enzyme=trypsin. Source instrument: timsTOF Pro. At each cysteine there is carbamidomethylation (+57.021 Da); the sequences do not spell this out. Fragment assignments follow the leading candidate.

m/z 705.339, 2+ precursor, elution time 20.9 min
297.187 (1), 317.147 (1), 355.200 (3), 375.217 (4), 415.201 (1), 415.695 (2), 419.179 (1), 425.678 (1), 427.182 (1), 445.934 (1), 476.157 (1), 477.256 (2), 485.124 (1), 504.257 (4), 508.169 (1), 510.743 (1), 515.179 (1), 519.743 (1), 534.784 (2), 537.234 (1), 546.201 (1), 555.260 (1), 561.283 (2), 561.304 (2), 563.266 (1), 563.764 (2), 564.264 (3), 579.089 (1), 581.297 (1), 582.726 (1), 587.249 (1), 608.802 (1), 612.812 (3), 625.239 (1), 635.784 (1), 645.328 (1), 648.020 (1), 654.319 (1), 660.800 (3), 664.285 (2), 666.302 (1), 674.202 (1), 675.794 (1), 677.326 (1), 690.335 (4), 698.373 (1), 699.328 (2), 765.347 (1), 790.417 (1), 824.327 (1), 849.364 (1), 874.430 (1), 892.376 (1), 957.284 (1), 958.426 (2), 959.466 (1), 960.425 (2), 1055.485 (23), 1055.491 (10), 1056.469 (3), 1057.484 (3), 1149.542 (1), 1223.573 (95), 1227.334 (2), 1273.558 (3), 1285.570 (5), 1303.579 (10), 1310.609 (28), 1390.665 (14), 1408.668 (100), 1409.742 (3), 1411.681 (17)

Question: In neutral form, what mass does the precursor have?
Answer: The neutral mass is 1408.663 Da, from (m/z − 1.00728) × 2.

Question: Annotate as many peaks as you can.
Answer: 375.22: y3+, 561.28: y5+, 415.20: y7++, 958.43: y8+, 1055.49: y9+, 563.76: y10++, 1223.57: y11+, 1310.61: y12+, 355.20: b4+, 581.30: b6+, 555.26: y10-NH3++

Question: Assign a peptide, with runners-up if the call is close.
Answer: VSPAPEHMADIDK, probability 99%

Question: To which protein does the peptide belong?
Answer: UDP-2,3-diacylglucosamine pyrophosphatase LpxI (lpxI, Q9A716), residues 142 to 154.